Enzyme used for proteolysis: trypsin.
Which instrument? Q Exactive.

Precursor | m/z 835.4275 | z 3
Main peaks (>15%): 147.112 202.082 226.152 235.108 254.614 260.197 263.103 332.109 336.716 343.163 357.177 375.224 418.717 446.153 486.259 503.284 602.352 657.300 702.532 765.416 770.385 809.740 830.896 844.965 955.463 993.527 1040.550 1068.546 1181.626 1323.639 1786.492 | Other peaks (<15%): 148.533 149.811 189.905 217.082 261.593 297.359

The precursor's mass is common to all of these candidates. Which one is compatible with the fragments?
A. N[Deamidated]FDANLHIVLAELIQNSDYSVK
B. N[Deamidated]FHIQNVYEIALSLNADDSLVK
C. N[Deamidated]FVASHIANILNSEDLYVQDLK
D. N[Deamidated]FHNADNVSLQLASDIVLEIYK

Candidate C, N[Deamidated]FVASHIANILNSEDLYVQDLK. Matched b and y ion counts: 2 for A, 2 for B, 14 for C and 2 for D.

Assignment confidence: confident, 98%
Marked peaks:
mz,ion
147.112,y1
202.082,int(NS)
217.082,int(SE)
235.108,a2
260.197,y2
263.103,b2
332.109,int(SED)
343.163,int(VQD)
357.177,int(QDL)
375.224,y3
446.153,int(NSED)
486.259,y4-NH3
503.284,y4
602.352,y5
657.300,b6
765.416,y6
770.385,b7
955.463,b9
993.527,y8
1040.550,a10
1068.546,b10
1181.626,b11
1323.639,y11